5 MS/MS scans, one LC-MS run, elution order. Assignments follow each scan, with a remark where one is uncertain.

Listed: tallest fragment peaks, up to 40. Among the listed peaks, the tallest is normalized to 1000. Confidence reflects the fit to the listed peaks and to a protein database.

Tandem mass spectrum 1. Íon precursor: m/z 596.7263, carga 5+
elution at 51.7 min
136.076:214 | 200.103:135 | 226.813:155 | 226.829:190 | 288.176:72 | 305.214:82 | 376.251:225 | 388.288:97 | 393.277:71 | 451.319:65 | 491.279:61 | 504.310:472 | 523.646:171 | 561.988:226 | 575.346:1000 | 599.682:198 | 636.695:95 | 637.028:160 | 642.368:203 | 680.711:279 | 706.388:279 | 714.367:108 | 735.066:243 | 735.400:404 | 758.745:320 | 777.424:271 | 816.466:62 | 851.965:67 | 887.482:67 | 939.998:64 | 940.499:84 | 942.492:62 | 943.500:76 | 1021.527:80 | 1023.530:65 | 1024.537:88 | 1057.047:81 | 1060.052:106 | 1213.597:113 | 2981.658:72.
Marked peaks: [(136.076, "Imm-Y"), (200.103, "QA internal"), (305.214, "intact tag"), (376.251, "b1"), (504.310, "b2"), (523.646, "y8^3"), (561.988, "y9^3"), (575.346, "b3"), (599.682, "y10^3"), (642.368, "y11^3"), (680.711, "y12^3"), (706.388, "b4"), (735.066, "y13^3"), (735.400, "y13^3 isotope"), (758.745, "y14^3"), (777.424, "b5")]
Candidates:
- [+304.2071]-AQAMAYDQIDK[+304.2071]SP[+15.9949]EEK[+304.2071]AR [65%]

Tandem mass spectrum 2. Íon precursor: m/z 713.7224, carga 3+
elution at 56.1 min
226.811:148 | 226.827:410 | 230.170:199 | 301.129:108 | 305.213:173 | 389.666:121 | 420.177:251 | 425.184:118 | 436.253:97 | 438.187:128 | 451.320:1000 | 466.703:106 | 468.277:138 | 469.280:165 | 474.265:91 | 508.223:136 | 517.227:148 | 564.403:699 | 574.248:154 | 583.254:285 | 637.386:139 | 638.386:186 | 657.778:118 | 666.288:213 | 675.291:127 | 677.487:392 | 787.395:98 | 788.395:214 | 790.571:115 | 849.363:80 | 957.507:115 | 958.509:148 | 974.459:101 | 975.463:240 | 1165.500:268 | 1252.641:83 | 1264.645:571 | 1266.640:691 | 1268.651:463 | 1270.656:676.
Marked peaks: [(301.129, "b2"), (305.213, "intact tag"), (389.666, "b6^2"), (420.177, "b3-H2O"), (425.184, "b7^2"), (438.187, "b3"), (451.320, "y1"), (466.703, "b8-H2O^2"), (517.227, "b4-H2O"), (564.403, "y2"), (574.248, "b10-H2O^2"), (583.254, "b10^2"), (637.386, "y9-NH3^2"), (666.288, "b12-H2O^2"), (675.291, "b12^2"), (677.487, "y3"), (790.571, "y4"), (849.363, "b7"), (1165.500, "b10")]
Candidates:
- HYHPQDATTNPSLLLK[+304.2071] [99%]

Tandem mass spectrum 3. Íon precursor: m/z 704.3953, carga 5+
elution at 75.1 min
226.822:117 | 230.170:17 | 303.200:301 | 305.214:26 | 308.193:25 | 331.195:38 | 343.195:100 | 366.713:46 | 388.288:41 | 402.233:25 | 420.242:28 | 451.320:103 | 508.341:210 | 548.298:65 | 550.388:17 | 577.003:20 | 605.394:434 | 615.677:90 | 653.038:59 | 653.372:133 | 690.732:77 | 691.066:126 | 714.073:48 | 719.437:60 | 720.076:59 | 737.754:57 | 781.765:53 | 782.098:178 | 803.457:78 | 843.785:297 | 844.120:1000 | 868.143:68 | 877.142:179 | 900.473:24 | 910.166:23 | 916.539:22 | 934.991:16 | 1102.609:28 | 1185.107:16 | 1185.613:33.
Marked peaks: [(303.200, "y3^2"), (305.214, "intact tag"), (420.242, "b1"), (451.320, "y1"), (508.341, "y2"), (548.298, "b2"), (577.003, "b11^3"), (605.394, "y3"), (653.038, "b13^3"), (653.372, "b13^3 isotope"), (690.732, "b14^3"), (691.066, "b14^3 isotope"), (719.437, "y4"), (781.765, "b17^3"), (782.098, "b17^3 isotope"), (803.457, "b5"), (843.785, "b19^3"), (844.120, "b19^3 isotope"), (916.539, "b6"), (1102.609, "b8")]
Candidates:
- [+304.2071]-DQLAAIADGHK[+304.2071]DILSADADVVANPGK[+304.2071] isolated at M+1 [99%]

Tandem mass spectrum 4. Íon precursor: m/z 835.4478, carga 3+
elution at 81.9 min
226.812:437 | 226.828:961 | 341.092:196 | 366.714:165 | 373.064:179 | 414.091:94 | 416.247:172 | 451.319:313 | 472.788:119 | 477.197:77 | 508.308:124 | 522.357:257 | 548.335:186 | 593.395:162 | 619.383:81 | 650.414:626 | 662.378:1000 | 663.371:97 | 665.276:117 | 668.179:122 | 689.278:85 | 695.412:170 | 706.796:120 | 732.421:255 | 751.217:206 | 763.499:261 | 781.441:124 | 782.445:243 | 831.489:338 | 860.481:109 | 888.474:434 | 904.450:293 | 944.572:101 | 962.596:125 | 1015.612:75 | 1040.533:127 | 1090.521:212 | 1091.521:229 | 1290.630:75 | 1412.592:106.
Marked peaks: [(732.421, "b5"), (831.489, "b6"), (904.450, "y8"), (944.572, "b7"), (1015.612, "b8"), (1090.521, "y10"), (1091.521, "y10 isotope"), (1290.630, "y12")]
Candidates:
- [+304.2071]-GEAIGVIAAQSIGEPGTQ[+0.9840]LTMR [80%]

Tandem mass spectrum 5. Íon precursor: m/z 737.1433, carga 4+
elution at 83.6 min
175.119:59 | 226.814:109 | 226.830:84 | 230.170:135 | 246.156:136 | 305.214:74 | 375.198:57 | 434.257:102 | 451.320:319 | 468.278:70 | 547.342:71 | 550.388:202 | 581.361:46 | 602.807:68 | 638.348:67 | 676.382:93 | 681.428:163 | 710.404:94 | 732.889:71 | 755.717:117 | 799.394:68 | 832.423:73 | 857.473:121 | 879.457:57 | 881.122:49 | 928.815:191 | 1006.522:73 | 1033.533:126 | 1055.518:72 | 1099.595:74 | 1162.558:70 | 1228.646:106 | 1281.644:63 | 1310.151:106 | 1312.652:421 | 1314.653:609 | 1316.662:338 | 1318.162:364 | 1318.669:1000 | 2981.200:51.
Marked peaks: [(305.214, "intact tag"), (434.257, "b1"), (451.320, "y1"), (547.342, "b2"), (550.388, "y2"), (638.348, "y11^3"), (676.382, "b3"), (681.428, "y3"), (732.889, "p-NH3^4"), (1033.533, "b6")]
Candidates:
- [+304.2071]-EIELEDK[+304.2071]FENMGAQMVK[+304.2071] with a sodium ion in place of a proton (+21.982 Da) (unlocalised) [40%]

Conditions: Cleaved with trypsin. Instrument = Orbitrap Fusion Lumos.